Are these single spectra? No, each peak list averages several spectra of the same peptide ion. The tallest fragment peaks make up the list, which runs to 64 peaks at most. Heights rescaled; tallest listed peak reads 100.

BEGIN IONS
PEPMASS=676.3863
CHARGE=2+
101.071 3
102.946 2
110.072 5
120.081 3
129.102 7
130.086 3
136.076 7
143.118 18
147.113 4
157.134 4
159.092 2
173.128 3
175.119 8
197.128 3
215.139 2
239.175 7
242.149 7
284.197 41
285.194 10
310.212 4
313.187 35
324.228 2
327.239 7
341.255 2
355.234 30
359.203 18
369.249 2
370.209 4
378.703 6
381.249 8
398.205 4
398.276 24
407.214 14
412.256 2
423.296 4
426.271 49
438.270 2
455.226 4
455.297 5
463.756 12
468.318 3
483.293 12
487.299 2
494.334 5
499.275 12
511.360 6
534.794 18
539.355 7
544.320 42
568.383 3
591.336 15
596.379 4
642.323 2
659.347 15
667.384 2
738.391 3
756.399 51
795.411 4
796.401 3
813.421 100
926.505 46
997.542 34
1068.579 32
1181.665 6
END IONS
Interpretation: LGLAALMEPIIGGP
Probability: 90%
Mods: none
Molecular formula: C62H106N14O17S
Calculated mass: 1350.7581 Da
Order not fixed by the main ion series: L1-G2, M7-P14
Peak assignments:
  813.42 y8+
  926.51 y9+
  997.54 y10+
  1068.58 y11+
  1181.67 y12+
  284.20 b3+
  355.23 b4+
  426.27 b5+
  539.36 b6+
  795.41 y8-H2O+
  143.12 a2+
  327.24 a4+
  398.28 a5+
  511.36 a6+
  667.38 precursor-H2O++
  242.15 internal-GLA
  313.19 internal-GLAA
  324.23 internal-PII
  369.25 internal-LAAL
  381.25 internal-PIIG
  438.27 internal-PIIGG
  796.40 y8-H2O+ 13C

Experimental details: Sample from Escherichia coli. Fragmented by HCD.